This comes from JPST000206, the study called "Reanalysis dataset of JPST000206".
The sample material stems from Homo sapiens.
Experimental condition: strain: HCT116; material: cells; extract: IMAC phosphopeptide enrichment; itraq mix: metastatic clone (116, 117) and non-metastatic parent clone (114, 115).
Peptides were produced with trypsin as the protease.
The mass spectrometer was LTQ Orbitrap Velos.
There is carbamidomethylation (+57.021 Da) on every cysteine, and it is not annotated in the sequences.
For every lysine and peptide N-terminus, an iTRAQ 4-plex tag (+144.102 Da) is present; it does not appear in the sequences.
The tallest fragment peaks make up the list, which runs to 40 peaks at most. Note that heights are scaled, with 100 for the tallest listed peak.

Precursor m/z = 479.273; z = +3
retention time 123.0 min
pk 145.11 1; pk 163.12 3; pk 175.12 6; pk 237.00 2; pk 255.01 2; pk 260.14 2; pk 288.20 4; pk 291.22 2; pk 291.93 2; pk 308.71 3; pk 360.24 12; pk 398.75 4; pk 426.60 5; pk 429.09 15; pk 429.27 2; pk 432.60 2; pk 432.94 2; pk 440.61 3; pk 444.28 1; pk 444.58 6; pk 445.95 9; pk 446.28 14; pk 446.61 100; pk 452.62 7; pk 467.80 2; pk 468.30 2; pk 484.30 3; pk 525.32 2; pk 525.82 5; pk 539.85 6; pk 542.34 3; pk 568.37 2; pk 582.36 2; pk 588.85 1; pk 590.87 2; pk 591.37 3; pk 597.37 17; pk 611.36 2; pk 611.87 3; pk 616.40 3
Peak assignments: 145.11 -> cleaved tag; 175.12 -> y1; 260.14 -> b1; 288.20 -> y2; 446.61 -> precursor-H3PO4^3+; 484.30 -> b4^2+; 525.82 -> b5-H3PO4^2+; 539.85 -> y6-H3PO4^2+; 582.36 -> b6-H3PO4^2+
Ranked matches:
* DKYKT(ph)LR | 85%
* something else | 15%
Formula: C53[13C]9H107N15[15N]3O18P; Calculated mass: 1434.7961 Da